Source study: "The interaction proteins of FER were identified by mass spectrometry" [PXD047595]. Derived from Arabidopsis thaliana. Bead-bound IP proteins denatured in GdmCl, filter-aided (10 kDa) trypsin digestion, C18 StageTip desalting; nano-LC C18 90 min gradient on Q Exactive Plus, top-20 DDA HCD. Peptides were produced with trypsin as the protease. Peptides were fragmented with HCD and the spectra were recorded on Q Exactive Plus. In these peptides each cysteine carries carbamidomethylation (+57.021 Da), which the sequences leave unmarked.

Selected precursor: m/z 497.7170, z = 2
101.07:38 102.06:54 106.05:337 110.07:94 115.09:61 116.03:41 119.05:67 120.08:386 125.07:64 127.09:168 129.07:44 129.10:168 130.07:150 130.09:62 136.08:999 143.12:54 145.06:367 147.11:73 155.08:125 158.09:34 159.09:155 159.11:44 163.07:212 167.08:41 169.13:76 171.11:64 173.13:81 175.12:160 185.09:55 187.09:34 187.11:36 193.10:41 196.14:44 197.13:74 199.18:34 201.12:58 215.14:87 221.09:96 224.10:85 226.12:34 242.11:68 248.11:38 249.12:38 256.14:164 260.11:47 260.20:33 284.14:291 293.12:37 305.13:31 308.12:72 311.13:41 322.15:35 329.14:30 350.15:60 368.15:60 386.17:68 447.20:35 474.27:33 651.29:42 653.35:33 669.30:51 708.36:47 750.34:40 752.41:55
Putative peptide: GPSGSPWYGS (confident)
Mods: none | Chemical formula: C45H59N11O15 | Intensity explained: 58% | Cleavages seen: 6 of 9 | Observed mass: 993.419 Da | Residues the ladder does not order: G1-P2, G4-S5, P6-W7
Explained peaks: 106.05 = y1 | 127.09 = a2 | 136.08 = imm Y | 145.06 = y2-H2O | 155.08 = b2 | 159.09 = imm W | 163.07 = y2 | 167.08 = int PS-H2O | 185.09 = int PS | 193.10 = int YG-CO | 221.09 = int YG | 224.10 = b3-H2O | 242.11 = b3 | 256.14 = int PW-CO | 284.14 = int PW | 308.12 = y3-H2O | 322.15 = int WY-CO | 329.14 = int PSGS | 350.15 = int WY | 368.15 = b5-H2O | 386.17 = b5 | 447.20 = int PWY | 651.29 = b7-H2O | 669.30 = b7